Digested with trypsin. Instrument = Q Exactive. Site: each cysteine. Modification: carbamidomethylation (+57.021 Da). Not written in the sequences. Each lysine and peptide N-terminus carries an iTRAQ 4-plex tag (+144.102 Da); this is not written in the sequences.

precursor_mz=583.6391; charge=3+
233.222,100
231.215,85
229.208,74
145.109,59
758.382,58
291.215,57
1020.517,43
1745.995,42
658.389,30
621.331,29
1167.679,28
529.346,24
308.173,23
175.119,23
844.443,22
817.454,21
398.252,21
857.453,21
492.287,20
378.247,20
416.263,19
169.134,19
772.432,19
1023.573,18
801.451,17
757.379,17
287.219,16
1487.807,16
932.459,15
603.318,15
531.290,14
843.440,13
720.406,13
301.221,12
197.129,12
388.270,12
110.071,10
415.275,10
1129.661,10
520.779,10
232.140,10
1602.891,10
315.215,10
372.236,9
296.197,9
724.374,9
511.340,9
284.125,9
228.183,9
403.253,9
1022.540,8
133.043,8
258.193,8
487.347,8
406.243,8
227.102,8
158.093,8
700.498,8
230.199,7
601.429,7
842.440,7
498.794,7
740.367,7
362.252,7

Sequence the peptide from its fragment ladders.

The neutral mass of the precursor (m/z 583.6391, 3+) is 1747.895 Da.

Reading the y ions from the C-terminus, with water plus a proton (19.018) as the start:
y1 291.215: +272.197 = K(+144.10)
y2 378.247: +87.032 = S
y3 492.287: +114.040 = N
y4 621.331: +129.044 = E
y5 720.406: +99.075 = V
y6 817.454: +97.048 = P
Going from the last y ion to the whole peptide (MH+): 931.45 = an unread stretch

In the b series, reading runs from the N-terminus and begins at a proton (1.007):
b2 315.215: +314.208 = tentatively A + V, or G + L/I, after taking off the terminal +144.10, order unknown
b3 416.263: +101.048 = T
b4 529.346: +113.083 = L/I
b5 658.389: +129.043 = E
b6 772.432: +114.043 = N
b7 932.459: +160.027 = C(+57.02)

So far the sequence reads [314.208 Da]TLENCPVENSK, with masses in place of the unread parts. L is written for L/I.

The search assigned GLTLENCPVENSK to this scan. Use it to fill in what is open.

314.208: (itraq4)-GL, 314.208 by calculation
Total: 1747.902 Da calculated, 1747.895 Da from the precursor.

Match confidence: secure, 99%
Ion assignments:
133.043 immonium C(cam)
145.109 tag ion
287.219 a2
291.215 y1
315.215 b2
378.247 y2
388.270 a3
398.252 b3-H2O
416.263 b3
492.287 y3
511.340 b4-H2O
529.346 b4
603.318 y4-H2O
621.331 y4
658.389 b5
720.406 y5
772.432 b6
817.454 y6
932.459 b7